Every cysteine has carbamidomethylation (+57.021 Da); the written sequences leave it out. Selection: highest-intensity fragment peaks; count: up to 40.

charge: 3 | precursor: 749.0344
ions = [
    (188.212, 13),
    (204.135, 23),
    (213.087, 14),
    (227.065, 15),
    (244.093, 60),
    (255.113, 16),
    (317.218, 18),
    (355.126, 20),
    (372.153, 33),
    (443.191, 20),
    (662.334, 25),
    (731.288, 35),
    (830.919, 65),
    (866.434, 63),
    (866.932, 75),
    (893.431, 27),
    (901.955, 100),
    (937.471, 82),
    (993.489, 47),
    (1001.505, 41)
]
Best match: DQQAAAGNSSQDNKQANTVLGK
Certainty: good
Other candidates: nothing close
Monoisotopic mass: 2244.0731 Da
Mass error: +3.7 ppm
Cleavages seen: 7 of 21
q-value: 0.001
Taxon: Saccharomyces cerevisiae
Observed mass: 2244.081 Da
Assignments:
204.135 → y2
227.065 → b2-NH3
244.093 → b2
317.218 → y3
355.126 → b3-NH3
372.153 → b3
443.191 → b4
830.919 → y16++
866.434 → y17++
866.932 → y17++ M+1
893.431 → y18-NH3++
901.955 → y18++
937.471 → y19++
1001.505 → y20++

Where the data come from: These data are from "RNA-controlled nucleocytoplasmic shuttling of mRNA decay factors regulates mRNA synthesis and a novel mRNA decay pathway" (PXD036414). The sample was prepared from Saccharomyces cerevisiae. Proteolysis was carried out with trypsin. Fragmentation by HCD; spectra measured on Q Exactive.